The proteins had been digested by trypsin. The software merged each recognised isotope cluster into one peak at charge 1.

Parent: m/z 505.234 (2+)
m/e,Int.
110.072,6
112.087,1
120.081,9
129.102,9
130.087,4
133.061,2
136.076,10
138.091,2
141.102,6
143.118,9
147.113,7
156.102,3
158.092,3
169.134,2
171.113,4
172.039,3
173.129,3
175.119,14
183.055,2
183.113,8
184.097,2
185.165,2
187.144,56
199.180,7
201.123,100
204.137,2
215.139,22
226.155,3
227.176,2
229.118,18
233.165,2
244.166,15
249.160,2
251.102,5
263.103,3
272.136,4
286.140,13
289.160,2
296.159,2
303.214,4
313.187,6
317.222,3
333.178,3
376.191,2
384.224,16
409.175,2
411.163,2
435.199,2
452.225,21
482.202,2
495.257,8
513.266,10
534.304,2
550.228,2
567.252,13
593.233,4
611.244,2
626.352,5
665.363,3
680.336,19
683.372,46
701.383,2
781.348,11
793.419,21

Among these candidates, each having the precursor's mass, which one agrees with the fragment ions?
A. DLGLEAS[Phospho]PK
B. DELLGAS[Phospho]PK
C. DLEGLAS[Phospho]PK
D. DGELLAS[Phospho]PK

Answer: A (DLGLEAS[Phospho]PK). Matched b and y fragment ions: 8 for A, 4 for B, 6 for C and 4 for D.

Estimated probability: 99%
Annotated peaks: [(129.102, "y(1)-H2O"), (130.087, "y(1)-NH3"), (143.118, "int LG-CO"), (147.113, "y(1)"), (171.113, "int LG"), (201.123, "a(2)"), (226.155, "y(2)-H2O"), (229.118, "b(2)"), (244.166, "y(2)"), (286.140, "b(3)"), (313.187, "y(3)-H3PO4"), (384.224, "y(4)-H3PO4"), (411.163, "y(3)"), (482.202, "y(4)"), (513.266, "y(5)-H3PO4"), (593.233, "y(5)-H2O"), (611.244, "y(5)"), (626.352, "y(6)-H3PO4"), (683.372, "y(7)-H3PO4"), (781.348, "y(7)")]